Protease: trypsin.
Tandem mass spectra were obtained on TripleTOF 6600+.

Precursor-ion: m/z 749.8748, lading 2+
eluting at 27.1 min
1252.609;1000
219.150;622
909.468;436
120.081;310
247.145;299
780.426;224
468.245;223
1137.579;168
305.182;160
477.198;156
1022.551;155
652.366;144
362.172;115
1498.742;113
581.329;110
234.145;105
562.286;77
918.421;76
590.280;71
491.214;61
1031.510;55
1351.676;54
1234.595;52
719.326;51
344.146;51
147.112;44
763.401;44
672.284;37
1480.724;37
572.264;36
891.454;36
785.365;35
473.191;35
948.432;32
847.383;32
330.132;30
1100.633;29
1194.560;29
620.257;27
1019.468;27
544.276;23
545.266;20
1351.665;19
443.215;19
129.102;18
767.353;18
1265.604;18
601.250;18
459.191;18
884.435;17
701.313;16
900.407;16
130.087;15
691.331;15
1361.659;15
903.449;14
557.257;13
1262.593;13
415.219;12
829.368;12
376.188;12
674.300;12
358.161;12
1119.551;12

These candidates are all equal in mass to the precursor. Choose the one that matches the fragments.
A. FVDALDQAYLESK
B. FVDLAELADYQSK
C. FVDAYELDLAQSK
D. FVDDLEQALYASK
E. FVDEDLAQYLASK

D; FVDDLEQALYASK. b and y ions that find a matching peak: 8 for A, 8 for B, 8 for C, 22 for D and 15 for E.

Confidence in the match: 99%
Fragment assignments: y1 (147.112), y2 (234.145), y3 (305.182), y4 (468.245), y5 (581.329), y6 (652.366), y7 (780.426), y8 (909.468), y9 (1022.551), y10 (1137.579), y11 (1252.609), y12 (1351.676), b2 (247.145), b3 (362.172), b4 (477.198), b5 (590.280), b6 (719.326), b7 (847.383), b8 (918.421), b9 (1031.510), b10 (1194.560), b11 (1265.604), y1-H2O (129.102), y1-NH3 (130.087), y7-NH3 (763.401), y8-H2O (891.454), y11-H2O (1234.595), b4-H2O (459.191), b6-H2O (701.313), b7-H2O (829.368), b8-H2O (900.407), a2 (219.150), a5 (562.286), a6 (691.331), prec (1498.742), internal VDD (330.132), internal DDL (344.146), internal DLE (358.161), internal VDDL (443.215), internal DDLE (473.191), imm. F (120.081)